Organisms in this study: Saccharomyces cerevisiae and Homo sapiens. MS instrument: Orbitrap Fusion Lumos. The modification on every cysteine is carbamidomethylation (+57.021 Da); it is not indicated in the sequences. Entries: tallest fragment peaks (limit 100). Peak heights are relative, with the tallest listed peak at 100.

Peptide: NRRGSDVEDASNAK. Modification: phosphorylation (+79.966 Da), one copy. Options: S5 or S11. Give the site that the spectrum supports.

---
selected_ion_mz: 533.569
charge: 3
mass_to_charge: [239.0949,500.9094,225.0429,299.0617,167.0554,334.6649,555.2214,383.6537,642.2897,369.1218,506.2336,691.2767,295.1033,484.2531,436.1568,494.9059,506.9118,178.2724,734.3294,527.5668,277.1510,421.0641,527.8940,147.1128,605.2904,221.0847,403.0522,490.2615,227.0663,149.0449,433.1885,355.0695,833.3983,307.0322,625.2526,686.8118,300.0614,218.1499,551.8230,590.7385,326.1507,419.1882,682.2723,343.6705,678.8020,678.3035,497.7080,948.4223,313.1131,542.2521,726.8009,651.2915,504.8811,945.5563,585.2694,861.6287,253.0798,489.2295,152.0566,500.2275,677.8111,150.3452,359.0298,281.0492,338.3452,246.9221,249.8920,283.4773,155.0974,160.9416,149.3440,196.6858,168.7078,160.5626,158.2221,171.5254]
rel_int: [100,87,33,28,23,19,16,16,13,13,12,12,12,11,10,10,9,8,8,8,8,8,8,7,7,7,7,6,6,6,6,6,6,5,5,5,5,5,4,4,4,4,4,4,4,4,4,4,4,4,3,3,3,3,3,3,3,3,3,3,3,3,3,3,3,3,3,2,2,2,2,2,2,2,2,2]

The modification lies on S5, hence NRRGS[Phospho]DVEDASNAK. The ions b6++ at 383.6537, b9++ at 555.2214 and y6 at 605.2904 fit S5 and not S11.

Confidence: high, 99%
Fragment assignments: 147.1128: y1; 218.1499: y2; 277.1510: b5-H3PO4++; 334.6649: b6-H3PO4++; 383.6537: b6++; 433.1885: b7++; 490.2615: y5; 497.7080: b8++; 500.9094: precursor-H3PO4+++; 506.2336: b9-H3PO4++; 527.5668: precursor-H2O+++; 527.8940: precursor-NH3+++; 555.2214: b9++; 585.2694: b11-H3PO4++; 590.7385: b10++; 605.2904: y6; 625.2526: b11-H2O++; 642.2897: b12-H3PO4++; 677.8111: b13-H3PO4++; 678.3035: b13-H3PO4++ isotope; 678.8020: b13-H3PO4++ 2nd isotope; 682.2723: b12-H2O++; 691.2767: b12++; 726.8009: b13++; 734.3294: y7; 833.3983: y8; 948.4223: y9